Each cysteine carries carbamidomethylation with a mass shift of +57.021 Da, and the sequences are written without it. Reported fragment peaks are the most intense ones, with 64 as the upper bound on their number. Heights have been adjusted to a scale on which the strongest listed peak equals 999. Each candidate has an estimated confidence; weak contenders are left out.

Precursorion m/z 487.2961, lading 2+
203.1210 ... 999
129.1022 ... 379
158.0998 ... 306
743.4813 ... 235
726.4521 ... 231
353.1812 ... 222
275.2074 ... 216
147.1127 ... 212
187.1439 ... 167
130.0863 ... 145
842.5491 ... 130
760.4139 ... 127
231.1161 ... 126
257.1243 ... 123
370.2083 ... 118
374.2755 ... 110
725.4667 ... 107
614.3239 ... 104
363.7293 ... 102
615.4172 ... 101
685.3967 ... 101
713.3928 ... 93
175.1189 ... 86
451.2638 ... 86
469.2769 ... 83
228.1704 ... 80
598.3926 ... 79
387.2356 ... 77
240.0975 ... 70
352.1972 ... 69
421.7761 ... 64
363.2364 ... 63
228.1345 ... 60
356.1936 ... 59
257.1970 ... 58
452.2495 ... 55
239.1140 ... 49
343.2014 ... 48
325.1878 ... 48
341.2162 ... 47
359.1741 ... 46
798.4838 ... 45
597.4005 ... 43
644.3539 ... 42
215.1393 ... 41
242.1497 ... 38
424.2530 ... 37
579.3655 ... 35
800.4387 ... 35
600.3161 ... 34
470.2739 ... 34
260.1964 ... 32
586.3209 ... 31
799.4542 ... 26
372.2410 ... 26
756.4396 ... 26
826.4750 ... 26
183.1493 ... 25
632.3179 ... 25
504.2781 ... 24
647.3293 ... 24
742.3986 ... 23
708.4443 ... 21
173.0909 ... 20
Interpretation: MVQQLVKK
Probability: 99%
Also possible: none in contention
Mods: none | Theoretical neutral mass: 972.5790 Da | Precursor error: -1.4 ppm | Measured neutral mass: 972.578 Da
Assignments: 129.10 -> y1-H2O, 130.09 -> y1-NH3, 147.11 -> y1, 203.12 -> a2, 228.13 -> internal VQ, 228.17 -> internal VK, 231.12 -> b2, 242.15 -> internal QL, 257.12 -> internal QQ, 257.20 -> y2-H2O, 275.21 -> y2, 341.22 -> internal QLV, 356.19 -> internal VQQ, 359.17 -> b3, 363.73 -> y6-NH3++, 370.21 -> internal QQL, 372.24 -> y6++, 374.28 -> y3, 421.78 -> y7++, 469.28 -> internal VQQL, 598.39 -> y5-NH3, 600.32 -> b5, 615.42 -> y5, 726.45 -> y6-NH3, 743.48 -> y6, 842.55 -> y7

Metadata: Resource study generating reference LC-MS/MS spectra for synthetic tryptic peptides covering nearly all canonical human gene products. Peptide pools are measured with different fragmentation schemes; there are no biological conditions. Recorded for this sample: run type: standard. Precursors were fragmented using HCD. Origin: chemical peptide synthesis.